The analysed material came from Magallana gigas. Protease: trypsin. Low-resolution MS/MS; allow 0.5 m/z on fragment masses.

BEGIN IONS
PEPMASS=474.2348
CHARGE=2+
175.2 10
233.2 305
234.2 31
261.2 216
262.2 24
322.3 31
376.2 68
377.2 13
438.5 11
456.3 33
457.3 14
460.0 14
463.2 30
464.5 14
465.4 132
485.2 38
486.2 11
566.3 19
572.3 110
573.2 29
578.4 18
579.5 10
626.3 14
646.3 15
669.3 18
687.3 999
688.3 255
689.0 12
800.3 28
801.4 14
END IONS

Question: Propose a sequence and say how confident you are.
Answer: FLDSYFR
Match confidence: 99%
Other candidates: none close

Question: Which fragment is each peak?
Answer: 233.2 -> a2, 261.2 -> b2, 322.3 -> y2, 376.2 -> b3, 377.2 -> b3 isotope, 463.2 -> b4, 465.4 -> precursor-H2O++, 485.2 -> y3, 486.2 -> y3 isotope, 572.3 -> y4, 573.2 -> y4 isotope, 626.3 -> b5, 687.3 -> y5, 688.3 -> y5 isotope, 800.3 -> y6, 801.4 -> y6 isotope

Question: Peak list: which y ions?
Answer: y2, y3, y4, y5 and y6.